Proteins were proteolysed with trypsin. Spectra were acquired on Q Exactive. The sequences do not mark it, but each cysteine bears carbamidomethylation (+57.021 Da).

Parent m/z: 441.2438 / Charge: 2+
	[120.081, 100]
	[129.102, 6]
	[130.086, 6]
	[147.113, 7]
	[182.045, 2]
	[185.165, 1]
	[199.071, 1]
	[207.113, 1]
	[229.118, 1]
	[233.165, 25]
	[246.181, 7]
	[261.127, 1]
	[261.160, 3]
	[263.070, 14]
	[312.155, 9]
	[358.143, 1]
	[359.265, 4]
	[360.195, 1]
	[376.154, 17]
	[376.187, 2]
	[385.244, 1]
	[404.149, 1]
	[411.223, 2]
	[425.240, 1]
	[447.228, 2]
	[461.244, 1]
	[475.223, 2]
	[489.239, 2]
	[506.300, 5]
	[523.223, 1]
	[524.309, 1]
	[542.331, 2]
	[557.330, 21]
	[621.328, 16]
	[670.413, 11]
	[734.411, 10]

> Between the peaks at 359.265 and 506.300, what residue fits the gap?
Between the peaks lies a gap of 147.035, matching methionine (M) with oxidation, for which the residue mass is 147.035.

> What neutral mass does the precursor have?
Subtract 1.00728 from the m/z and multiply the result by 2: 880.473 Da.

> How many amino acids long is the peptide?
7 amino acid residues.

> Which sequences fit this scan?
FLDM(+15.99)LVK, 99%

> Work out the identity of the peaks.
120.08 [immonium F], 233.17 [a2], 557.33 [y5-64], 376.15 [int LDM(+15.99)], 621.33 [y5], 263.07 [int DM(+15.99)], 670.41 [y6-64], 734.41 [y6], 147.11 [y1], 246.18 [y2], 129.10 [y1-18], 130.09 [y1-17], 506.30 [y4], 359.27 [y3], 261.16 [b2], 489.24 [int LDM(+15.99)L], 475.22 [int DM(+15.99)LV], 376.19 [b3], 523.22 [b4], 360.20 [int M(+15.99)LV], 229.12 [int LD], 261.13 [int M(+15.99)L]

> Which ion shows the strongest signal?
At m/z 120.081 the ion is immonium F, which denotes the immonium ion of phenylalanine.

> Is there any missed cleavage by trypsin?
No missed sites.

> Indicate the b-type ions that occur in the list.
b2, b3 and b4.